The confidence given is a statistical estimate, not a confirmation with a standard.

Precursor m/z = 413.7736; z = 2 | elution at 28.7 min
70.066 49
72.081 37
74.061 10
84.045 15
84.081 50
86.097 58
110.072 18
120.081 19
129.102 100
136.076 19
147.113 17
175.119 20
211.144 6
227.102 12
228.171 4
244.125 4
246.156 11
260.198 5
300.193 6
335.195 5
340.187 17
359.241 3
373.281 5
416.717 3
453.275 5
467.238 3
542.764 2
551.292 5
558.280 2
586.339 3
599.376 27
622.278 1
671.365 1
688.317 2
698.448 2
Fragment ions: 147.113 [y1 +K]; 260.198 [y2 +L]; 373.281 [y3 +I]; 599.376 [y5 +PE]; 300.193 [y5^2+]; 698.448 [y6 +V]; 228.171 [b2 +KV]; 129.102 [y1-18]; 211.144 [b2-17]; 340.187 [internal PEI]; 453.275 [internal PEIL]; 70.066 [immonium P]; 72.081 [immonium V]; 84.045 [immonium E-18]; 84.081 [immonium K-17]; 86.097 [immonium L/I]
First choice: KVPEILK (very high)
Bonds covered: 5 of 6
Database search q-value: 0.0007
Source protein: Sororin (Cdca5, Q9CPY3)
Protein's organism: Mus musculus
Stretches of unproven order: P3-E4

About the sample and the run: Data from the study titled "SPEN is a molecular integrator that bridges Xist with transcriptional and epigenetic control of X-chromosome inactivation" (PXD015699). Derived from Mus musculus. The sample: material: nuclear extract; extract: GFP-trap immunoprecipitate. Proteolysis: trypsin. MS2 spectra: HCD, acquired on Q Exactive HF-X.